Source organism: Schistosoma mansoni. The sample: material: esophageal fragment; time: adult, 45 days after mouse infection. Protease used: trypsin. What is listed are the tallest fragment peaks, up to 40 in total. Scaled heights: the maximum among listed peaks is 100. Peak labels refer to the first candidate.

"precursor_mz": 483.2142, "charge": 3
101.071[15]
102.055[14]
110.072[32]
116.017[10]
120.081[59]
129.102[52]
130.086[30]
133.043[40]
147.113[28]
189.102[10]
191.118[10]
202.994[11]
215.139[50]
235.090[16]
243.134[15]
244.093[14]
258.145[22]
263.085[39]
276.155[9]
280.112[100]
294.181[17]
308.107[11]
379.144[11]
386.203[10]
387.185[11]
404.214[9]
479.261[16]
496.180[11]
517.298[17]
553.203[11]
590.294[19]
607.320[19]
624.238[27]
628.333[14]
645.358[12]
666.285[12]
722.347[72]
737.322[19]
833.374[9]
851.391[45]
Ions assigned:
y(1) 147.11
y(2) 276.16
y(3) 404.21
y(4) 517.30
y(5) 645.36
b(2) 308.11
b(3) 379.14
y(1)-H2O 129.10
y(1)-NH3 130.09
y(2)-H2O 258.15
y(3)-H2O 386.20
y(3)-NH3 387.19
y(5)-NH3 628.33
a(1) 133.04
a(2) 280.11
int. AGD 244.09
int. DDHQ 496.18
immonium Q 101.07
immonium E 102.06
immonium H 110.07
immonium F 120.08
Candidates:
* C(cam)FAGDDHQIQEK, 99%
Mods: carbamidomethylation on C1
Chemical formula: C60H90N18O22S
Calculated mass: 1446.6198 Da
Precursor error: +0.7 ppm
Bond coverage: 7 of 11
Protein: F-actin-capping protein subunit alpha (G4LVU9)
Location: 36-47
Measured neutral mass: 1446.621 Da
Residues whose order the peaks leave open: C1-F2, G4-H7
Probable second peptide in the scan: LEDQGQFK (2+, m/z 482.74): b(2) 243.13, y(2) 294.18, y(4) 479.26, y(5) 607.32, y(6) 722.35, y(7) 851.39